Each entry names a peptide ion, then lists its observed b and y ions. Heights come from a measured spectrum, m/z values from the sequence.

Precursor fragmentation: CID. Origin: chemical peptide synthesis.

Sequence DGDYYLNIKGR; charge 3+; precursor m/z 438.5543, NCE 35
  173.056 (1024) b_2
  175.119 (110) y_1
  180.621 (60) y_3²⁺
  232.140 (111) y_2
  237.163 (213) y_4²⁺
  288.083 (2343) b_3
  294.185 (1708) y_5²⁺
  350.727 (5132) y_6²⁺
  360.235 (185) y_3
  432.259 (7852) y_7²⁺
  451.146 (431) b_4
  473.319 (129) y_4
  513.790 (10000) y_8²⁺
  541.761 (61) b_9²⁺
  570.272 (161) b_10²⁺
  571.304 (7925) y_9²⁺
  587.362 (203) y_5
  599.814 (1021) y_10²⁺
  614.209 (577) b_5
  700.446 (58) y_6
  727.293 (108) b_6
  841.336 (27) b_7
  863.510 (2) y_7

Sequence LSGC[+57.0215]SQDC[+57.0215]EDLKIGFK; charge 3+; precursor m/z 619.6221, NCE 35
  201.123 (354) b_2
  258.145 (19) b_3
  294.181 (16) y_2
  296.694 (10) y_5²⁺
  351.203 (123) y_3
  353.237 (196) y_6²⁺
  410.750 (71) y_7²⁺
  418.175 (130) b_4
  464.287 (158) y_4
  505.208 (47) b_5
  555.287 (466) y_9²⁺
  592.382 (147) y_5
  612.800 (193) y_10²⁺
  633.266 (40) b_6
  676.829 (347) y_11²⁺
  697.290 (11) b_12²⁺
  705.466 (136) y_6
  720.345 (2267) y_12²⁺
  748.293 (155) b_7
  753.832 (12) b_13²⁺
  782.343 (38) b_14²⁺
  800.361 (873) y_13²⁺
  820.493 (302) y_7
  828.871 (10000) y_14²⁺
  855.877 (82) b_15²⁺
  872.387 (5835) y_15²⁺
  908.324 (11) b_8
  949.535 (35) y_8
  1037.366 (25) b_9
  1109.566 (135) y_9
  1152.393 (89) b_10
  1224.593 (25) y_10
  1265.477 (15) b_11
  1393.572 (20) b_12
  1439.683 (6) y_12

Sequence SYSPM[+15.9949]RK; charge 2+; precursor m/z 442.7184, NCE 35
  147.113 (343) y_1
  251.103 (3950) b_2
  274.155 (1033) y_4²⁺
  303.214 (326) y_2
  317.671 (10000) y_5²⁺
  338.135 (2537) b_3
  369.666 (337) b_6²⁺
  399.202 (1423) y_6²⁺
  450.249 (228) y_3
  547.302 (7788) y_4
  582.223 (268) b_5
  634.334 (8389) y_5
  738.324 (656) b_6
  797.397 (57) y_6

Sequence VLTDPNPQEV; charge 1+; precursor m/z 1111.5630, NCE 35
  314.207 (4) b_3
  375.187 (55) y_3
  429.234 (490) b_4
  472.240 (4849) y_4
  526.287 (131) b_5
  586.283 (434) y_5
  640.330 (3960) b_6
  683.336 (10000) y_6
  737.383 (329) b_7
  798.363 (2015) y_7
  865.441 (2013) b_8
  899.411 (1318) y_8
  994.484 (7393) b_9
  1012.495 (267) y_9

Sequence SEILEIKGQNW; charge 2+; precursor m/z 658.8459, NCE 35
  205.097 (807) y_1
  217.082 (1799) b_2
  319.140 (4487) y_2
  330.166 (4709) b_3
  373.203 (80) y_6²⁺
  407.239 (140) b_7²⁺
  443.250 (2864) b_4
  447.199 (115) y_3
  494.267 (340) y_8²⁺
  499.779 (179) b_9²⁺
  504.220 (4246) y_4
  550.809 (4006) y_9²⁺
  556.801 (2493) b_10²⁺
  572.293 (5166) b_5
  615.330 (1044) y_10²⁺
  632.315 (10000) y_5
  685.377 (8110) b_6
  745.399 (8062) y_6
  813.472 (2773) b_7
  870.493 (395) b_8
  874.442 (7964) y_7
  987.526 (5747) y_8
  998.552 (7441) b_9
  1100.610 (1235) y_9
  1112.595 (4514) b_10

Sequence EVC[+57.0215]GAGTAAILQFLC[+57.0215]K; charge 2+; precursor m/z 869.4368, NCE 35
  389.149 (1247) b_3
  420.228 (416) y_3
  446.170 (174) b_4
  496.784 (787) y_8²⁺
  517.208 (3467) b_5
  532.302 (810) y_9²⁺
  567.296 (2324) y_4
  574.229 (3186) b_6
  611.337 (1249) y_11²⁺
  646.855 (373) y_12²⁺
  675.277 (6162) b_7
  675.366 (6162) y_13²⁺
  695.354 (3901) y_5
  746.314 (6733) b_8
  808.439 (7305) y_6
  817.351 (6621) b_9
  921.523 (1990) y_7
  930.435 (10000) b_10
  992.560 (1058) y_8
  1043.519 (8560) b_11
  1063.597 (1089) y_9
  1164.645 (356) y_10
  1171.578 (8906) b_12
  1292.703 (202) y_12
  1318.646 (4470) b_13
  1431.730 (9341) b_14
  1509.755 (151) y_14
  1591.761 (119) b_15
  1608.824 (145) y_15